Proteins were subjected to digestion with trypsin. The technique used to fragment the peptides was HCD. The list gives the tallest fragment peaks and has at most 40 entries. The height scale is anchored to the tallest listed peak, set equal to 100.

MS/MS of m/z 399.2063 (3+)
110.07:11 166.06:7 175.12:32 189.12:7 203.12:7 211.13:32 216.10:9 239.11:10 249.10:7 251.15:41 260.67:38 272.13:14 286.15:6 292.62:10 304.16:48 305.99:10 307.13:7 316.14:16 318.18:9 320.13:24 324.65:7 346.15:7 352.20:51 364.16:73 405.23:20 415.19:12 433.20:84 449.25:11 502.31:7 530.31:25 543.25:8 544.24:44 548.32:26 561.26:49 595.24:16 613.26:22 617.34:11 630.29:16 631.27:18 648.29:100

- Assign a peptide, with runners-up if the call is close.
  - IHTPVSQEER - 0.99

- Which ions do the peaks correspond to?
  110.07 (immonium H) | 175.12 (y1) | 216.10 (int(SQ)) | 239.11 (int(HT)) | 251.15 (b2) | 272.13 (y4-H2O++) | 286.15 (y2-H2O) | 304.16 (y2) | 316.14 (y5-NH3++) | 318.18 (b6++) | 324.65 (y5++) | 352.20 (b3) | 415.19 (y3-H2O) | 433.20 (y3) | 449.25 (b4) | 530.31 (b5-H2O) | 543.25 (y4-H2O) | 544.24 (y4-NH3) | 548.32 (b5) | 561.26 (y4) | 617.34 (b6-H2O) | 630.29 (y5-H2O) | 631.27 (y5-NH3) | 648.29 (y5)

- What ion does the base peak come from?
  What appears at m/z 648.29 is y5, namely the last 5 residues (SQEER), charge 1+.

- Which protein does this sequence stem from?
  A-kinase anchor protein 9 (AKAP9, Q99996), residues 793 to 802.

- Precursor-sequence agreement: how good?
  Calc. m/z 399.2070, error -1.9 ppm.